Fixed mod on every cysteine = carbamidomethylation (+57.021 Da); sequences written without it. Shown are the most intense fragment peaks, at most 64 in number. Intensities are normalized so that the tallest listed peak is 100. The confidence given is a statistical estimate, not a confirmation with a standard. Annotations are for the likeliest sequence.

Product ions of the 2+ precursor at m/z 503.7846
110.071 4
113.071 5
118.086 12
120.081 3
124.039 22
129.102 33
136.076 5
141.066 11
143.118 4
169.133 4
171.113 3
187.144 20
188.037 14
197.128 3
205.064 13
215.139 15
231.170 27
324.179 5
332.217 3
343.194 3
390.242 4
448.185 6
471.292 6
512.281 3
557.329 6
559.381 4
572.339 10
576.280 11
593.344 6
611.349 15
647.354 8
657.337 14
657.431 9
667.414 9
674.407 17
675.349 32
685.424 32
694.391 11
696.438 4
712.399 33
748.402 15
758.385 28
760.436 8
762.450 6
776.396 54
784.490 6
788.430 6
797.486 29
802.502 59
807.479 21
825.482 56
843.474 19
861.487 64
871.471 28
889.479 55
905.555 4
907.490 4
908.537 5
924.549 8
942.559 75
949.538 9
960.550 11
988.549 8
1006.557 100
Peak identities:
* 118.09 = y1
* 231.17 = y2
* 559.38 = y5
* 674.41 = y6
* 448.19 = b4
* 776.40 = b7
* 889.48 = b8
* 215.14 = y4-NH3^2+
* 712.40 = b7-CH4SO
* 758.39 = b7-H2O
* 825.48 = b8-CH4SO
* 871.47 = b8-H2O
* 748.40 = a7
* 861.49 = a8
* 1006.56 = prec
Candidate: KM[+15.9949]GDLKSLV - 75%; or AISAKGM[+15.9949]TLV - 5%
More than one sequence is compatible with the scan.
Precursor neutral mass: 1005.555 Da

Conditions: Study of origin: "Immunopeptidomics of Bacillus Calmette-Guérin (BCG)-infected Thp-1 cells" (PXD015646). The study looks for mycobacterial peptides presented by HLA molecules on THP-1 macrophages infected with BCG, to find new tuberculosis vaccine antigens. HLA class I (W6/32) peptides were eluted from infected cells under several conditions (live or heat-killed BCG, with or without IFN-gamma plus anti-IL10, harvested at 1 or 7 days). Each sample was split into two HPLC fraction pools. Sample details: organism: Homo sapiens infected with Mycobacterium bovis BCG; strain: THP-1; material: macrophage-like cells (PMA-differentiated); treatment: infection with BCG-GFP; extract: HLA class I-bound peptides (W6/32 immunoprecipitation); fraction: pooled even HPLC fractions. The workflow contained no protease digestion step. Measurements were performed with Orbitrap Fusion Lumos as the instrument.